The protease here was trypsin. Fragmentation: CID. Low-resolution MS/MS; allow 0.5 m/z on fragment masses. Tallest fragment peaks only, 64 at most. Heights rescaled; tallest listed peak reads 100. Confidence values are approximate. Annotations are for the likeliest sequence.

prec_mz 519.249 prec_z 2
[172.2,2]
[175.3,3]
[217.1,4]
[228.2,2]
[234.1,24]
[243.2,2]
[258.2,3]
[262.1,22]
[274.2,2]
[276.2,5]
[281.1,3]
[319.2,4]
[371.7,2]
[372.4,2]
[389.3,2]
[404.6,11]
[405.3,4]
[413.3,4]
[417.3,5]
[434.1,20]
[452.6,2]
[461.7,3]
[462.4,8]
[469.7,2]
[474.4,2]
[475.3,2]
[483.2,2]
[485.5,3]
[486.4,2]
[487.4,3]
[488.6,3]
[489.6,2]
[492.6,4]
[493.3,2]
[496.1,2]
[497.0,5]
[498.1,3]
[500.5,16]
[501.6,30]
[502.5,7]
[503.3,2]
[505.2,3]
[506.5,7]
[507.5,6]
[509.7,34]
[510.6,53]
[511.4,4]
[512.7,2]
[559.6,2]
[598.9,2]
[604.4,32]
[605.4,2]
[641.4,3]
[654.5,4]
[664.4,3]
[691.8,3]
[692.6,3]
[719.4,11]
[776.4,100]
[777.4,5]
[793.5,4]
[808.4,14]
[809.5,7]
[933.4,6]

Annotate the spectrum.
y6+ 604.4, y8+ 776.4, y9++ 462.4, b2+ 262.1, b4+ 434.1, b4-NH3+ 417.3, a2+ 234.1, y7+ or b7+ 719.4, p-H2O++ 510.6, y6+ isotope 605.4, y8+ isotope 777.4

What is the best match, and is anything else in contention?
1. NFGDPSTATK, almost certain